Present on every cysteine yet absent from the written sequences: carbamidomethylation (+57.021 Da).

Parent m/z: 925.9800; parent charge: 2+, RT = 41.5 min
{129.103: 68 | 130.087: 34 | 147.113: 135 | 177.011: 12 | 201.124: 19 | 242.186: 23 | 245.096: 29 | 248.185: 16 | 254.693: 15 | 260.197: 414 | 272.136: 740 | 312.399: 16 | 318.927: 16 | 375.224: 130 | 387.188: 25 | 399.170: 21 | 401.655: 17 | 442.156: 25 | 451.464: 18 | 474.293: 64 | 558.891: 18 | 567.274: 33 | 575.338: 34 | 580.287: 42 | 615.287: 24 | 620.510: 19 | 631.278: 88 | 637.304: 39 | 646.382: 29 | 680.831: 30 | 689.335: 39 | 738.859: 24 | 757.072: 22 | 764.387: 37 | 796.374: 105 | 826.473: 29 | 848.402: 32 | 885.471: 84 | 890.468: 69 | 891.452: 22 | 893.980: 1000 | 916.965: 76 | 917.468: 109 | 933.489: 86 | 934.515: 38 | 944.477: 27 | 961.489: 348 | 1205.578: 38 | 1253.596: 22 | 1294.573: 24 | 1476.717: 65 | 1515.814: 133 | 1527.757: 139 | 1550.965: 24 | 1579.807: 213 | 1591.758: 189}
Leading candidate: RDPPNGPNLPM(+15.99)ATVDIK
Estimated confidence: high
Modified residues: oxidation on M11
Elemental formula: C79H131N23O26S
Calculated monoisotopic mass: 1849.9356 Da
Mass error: +5.3 ppm
Share of listed intensity explained: 89%
Protein match: Actin nucleation-promoting factor WASL (WASL, O00401)
Position in protein: 149-165
Taxon: Homo sapiens
Measured neutral mass: 1849.945 Da
Order not fixed by the main ion series: R1-D2, P3-N5, P7-N8, P10-M11
Interpreted peaks:
129.103  y1-H2O
130.087  y1-NH3
147.113  y1
201.124  internal TV
242.186  y2-H2O
245.096  internal PM(+15.99)
260.197  y2
272.136  b2
375.224  y3
387.188  internal ATVD
474.293  y4
575.338  y5
580.287  b5
631.278  internal PM(+15.99)ATVD
637.304  b6
646.382  y6
689.335  b13 2+
738.859  b14 2+
796.374  b15 2+
826.473  y8-CH4SO
848.402  b8
890.468  y8
893.980  prec-CH4SO 2+
916.965  prec-H2O 2+
917.468  prec-NH3 2+
933.489  a9
961.489  b9
1205.578  b11
1476.717  b14
1515.814  y15-CH4SO
1527.757  b15-CH4SO
1579.807  y15
1591.758  b15

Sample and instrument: Sample from Homo sapiens. The peptides come from proteins digested with trypsin. Method used for fragmentation: HCD.